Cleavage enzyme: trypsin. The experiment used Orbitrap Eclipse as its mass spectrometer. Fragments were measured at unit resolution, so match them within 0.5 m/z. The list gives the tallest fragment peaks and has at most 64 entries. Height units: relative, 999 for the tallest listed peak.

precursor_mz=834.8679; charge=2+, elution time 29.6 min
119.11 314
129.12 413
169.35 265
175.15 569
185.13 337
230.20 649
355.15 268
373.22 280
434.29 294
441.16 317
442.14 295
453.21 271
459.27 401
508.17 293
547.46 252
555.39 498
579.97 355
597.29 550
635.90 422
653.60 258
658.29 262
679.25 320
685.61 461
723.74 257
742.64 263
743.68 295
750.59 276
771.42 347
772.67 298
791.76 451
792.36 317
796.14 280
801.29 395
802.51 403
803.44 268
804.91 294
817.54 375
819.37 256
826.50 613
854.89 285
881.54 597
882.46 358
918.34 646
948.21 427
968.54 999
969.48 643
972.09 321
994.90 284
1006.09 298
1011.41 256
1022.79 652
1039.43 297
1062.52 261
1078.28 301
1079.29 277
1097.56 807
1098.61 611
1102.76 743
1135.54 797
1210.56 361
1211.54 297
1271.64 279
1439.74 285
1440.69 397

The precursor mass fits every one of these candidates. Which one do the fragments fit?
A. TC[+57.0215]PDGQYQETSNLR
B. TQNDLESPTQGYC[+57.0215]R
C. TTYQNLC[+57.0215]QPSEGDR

Pick B, TQNDLESPTQGYC[+57.0215]R. Matched b and y ions: 2 for A, 10 for B and 3 for C.

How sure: 99%
Peak identities: 175.15 y1+, 555.39 y4+, 881.54 y7+, 968.54 y8+, 1097.56 y9+, 1210.56 y10+, 1439.74 y12+, 230.20 b2+, 459.27 b4+, 771.42 b7-NH3+, 441.16 b4-H2O+ or y7++, 882.46 y7+ isotope, 969.48 y8+ isotope, 1098.61 y9+ isotope, 1211.54 y10+ isotope